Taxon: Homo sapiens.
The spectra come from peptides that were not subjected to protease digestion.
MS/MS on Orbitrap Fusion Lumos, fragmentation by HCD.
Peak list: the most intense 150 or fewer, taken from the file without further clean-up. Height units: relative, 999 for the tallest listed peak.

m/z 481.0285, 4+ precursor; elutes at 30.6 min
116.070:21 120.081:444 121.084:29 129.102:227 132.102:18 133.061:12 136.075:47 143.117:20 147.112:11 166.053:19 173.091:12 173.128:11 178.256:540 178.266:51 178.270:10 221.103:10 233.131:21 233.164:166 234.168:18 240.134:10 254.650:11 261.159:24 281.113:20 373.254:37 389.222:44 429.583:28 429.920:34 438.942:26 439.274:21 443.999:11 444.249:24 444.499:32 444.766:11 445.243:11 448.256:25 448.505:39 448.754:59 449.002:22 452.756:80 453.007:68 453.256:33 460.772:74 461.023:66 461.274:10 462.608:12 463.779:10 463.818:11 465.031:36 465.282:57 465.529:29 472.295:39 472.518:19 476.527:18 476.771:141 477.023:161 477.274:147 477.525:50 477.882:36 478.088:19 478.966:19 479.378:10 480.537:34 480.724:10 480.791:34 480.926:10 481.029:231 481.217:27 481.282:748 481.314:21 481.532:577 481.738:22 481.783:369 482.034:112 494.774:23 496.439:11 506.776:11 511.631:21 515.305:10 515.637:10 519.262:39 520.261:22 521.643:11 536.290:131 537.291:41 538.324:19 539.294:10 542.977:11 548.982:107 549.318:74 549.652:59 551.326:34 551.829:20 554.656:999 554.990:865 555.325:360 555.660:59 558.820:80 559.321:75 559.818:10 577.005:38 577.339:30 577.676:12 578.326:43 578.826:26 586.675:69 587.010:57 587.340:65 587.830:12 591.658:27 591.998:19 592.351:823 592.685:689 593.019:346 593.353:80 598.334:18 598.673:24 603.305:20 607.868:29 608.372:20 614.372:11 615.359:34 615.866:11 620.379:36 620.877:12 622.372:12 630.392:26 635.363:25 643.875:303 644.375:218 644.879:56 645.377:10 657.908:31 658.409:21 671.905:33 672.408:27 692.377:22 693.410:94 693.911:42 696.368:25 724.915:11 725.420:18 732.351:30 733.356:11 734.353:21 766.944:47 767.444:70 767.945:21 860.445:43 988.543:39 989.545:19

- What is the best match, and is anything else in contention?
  {"KM(ox)IFVGIKKKEERADL": "99%"}

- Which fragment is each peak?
  132.10	y1
603.31	y5
732.35	y6
860.45	y7
988.54	y8
494.77	y8^2
558.82	y9^2
615.36	y10^2
643.88	y11^2
429.58	y11^3
693.41	y12^2
462.61	y12^3
766.94	y13^2
511.63	y13^3
598.33	y15^3
449.00	y15^4
389.22	b3
536.29	b4
635.36	b5
692.38	b6
472.30	b4-CH4SO
519.26	b4-NH3
465.03	prec-CH4SO^4
476.53	prec-H2O^4
476.77	prec-NH3^4
481.03	prec^4
120.08	imm F
121.08	imm F iso1
429.92	y11^3 iso1
465.28	prec-CH4SO^4 iso1
465.53	prec-CH4SO^4 iso2
477.02	prec-NH3^4 iso1
477.27	prec-NH3^4 iso2
477.53	prec-NH3^4 iso3
520.26	b4-NH3 iso1
537.29	b4 iso1
559.32	y9^2 iso1
559.82	y9^2 iso2
598.67	y15^3 iso1
615.87	y10^2 iso1
644.38	y11^2 iso1
644.88	y11^2 iso2
645.38	y11^2 iso3
693.91	y12^2 iso1
733.36	y6 iso1
767.44	y13^2 iso1
767.95	y13^2 iso2
989.55	y8 iso1